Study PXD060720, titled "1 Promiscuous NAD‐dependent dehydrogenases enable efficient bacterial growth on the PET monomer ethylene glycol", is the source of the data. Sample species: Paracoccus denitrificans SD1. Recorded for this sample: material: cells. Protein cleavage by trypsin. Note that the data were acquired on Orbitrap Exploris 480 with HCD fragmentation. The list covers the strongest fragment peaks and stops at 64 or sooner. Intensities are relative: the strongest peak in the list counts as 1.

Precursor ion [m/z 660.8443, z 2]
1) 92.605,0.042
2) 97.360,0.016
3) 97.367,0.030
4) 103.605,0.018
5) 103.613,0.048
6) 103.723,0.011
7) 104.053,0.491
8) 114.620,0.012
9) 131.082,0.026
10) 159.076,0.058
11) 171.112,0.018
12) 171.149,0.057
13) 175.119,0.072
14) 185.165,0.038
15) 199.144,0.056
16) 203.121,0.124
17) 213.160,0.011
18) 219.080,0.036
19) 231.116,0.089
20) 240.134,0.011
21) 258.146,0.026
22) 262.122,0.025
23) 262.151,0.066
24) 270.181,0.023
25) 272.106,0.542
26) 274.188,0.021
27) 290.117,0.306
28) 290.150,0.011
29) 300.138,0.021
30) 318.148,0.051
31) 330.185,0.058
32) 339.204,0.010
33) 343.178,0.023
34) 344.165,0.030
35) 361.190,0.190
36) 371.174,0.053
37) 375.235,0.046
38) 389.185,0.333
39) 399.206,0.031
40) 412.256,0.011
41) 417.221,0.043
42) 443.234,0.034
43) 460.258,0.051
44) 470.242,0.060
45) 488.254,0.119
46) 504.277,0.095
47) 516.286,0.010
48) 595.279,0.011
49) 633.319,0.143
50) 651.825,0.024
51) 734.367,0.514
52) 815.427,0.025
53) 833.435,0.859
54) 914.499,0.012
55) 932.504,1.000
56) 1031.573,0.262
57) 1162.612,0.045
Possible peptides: {"ASMVVVTEELSR": 0.99}
Modifications: none
Elemental formula: C55H97N15O20S
Calculated monoisotopic mass: 1319.6755 Da
Mass error: -1.1 ppm
Cleavages seen: 10 of 11
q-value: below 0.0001
Organism: Paracoccus denitrificans
Observed mass: 1319.674 Da
Order taken from the database: A1-S2
Assigned peaks:
1) 92.605,0.042 (?)
2) 97.360,0.016 (?)
3) 97.367,0.030 (?)
4) 103.605,0.018 (?)
5) 103.613,0.048 (?)
6) 103.723,0.011 (?)
7) 104.053,0.491 (immonium M)
8) 114.620,0.012 (?)
9) 131.082,0.026 (a2)
10) 159.076,0.058 (b2)
11) 171.112,0.018 (?)
12) 171.149,0.057 (int. VV-CO)
13) 175.119,0.072 (y1)
14) 185.165,0.038 (?)
15) 199.144,0.056 (int. VV)
16) 203.121,0.124 (int. MV-CO)
17) 213.160,0.011 (?)
18) 219.080,0.036 (int. SM)
19) 231.116,0.089 (int. MV)
20) 240.134,0.011 (?)
21) 258.146,0.026 (?)
22) 262.122,0.025 (a3)
23) 262.151,0.066 (y2)
24) 270.181,0.023 (?)
25) 272.106,0.542 (b3-H2O)
26) 274.188,0.021 (?)
27) 290.117,0.306 (b3)
28) 290.150,0.011 (?)
29) 300.138,0.021 (int. SMV-H2O)
30) 318.148,0.051 (int. SMV)
31) 330.185,0.058 (int. MVV)
32) 339.204,0.010 (?)
33) 343.178,0.023 (?)
34) 344.165,0.030 (?)
35) 361.190,0.190 (a4)
36) 371.174,0.053 (b4-H2O)
37) 375.235,0.046 (y3)
38) 389.185,0.333 (b4)
39) 399.206,0.031 (?)
40) 412.256,0.011 (?)
41) 417.221,0.043 (y7(2+))
42) 443.234,0.034 (?)
43) 460.258,0.051 (a5)
44) 470.242,0.060 (b5-H2O)
45) 488.254,0.119 (b5)
46) 504.277,0.095 (y4)
47) 516.286,0.010 (y9(2+))
48) 595.279,0.011 (?)
49) 633.319,0.143 (y5)
50) 651.825,0.024 (?)
51) 734.367,0.514 (y6)
52) 815.427,0.025 (y7-H2O)
53) 833.435,0.859 (y7)
54) 914.499,0.012 (y8-H2O)
55) 932.504,1.000 (y8)
56) 1031.573,0.262 (y9)
57) 1162.612,0.045 (y10)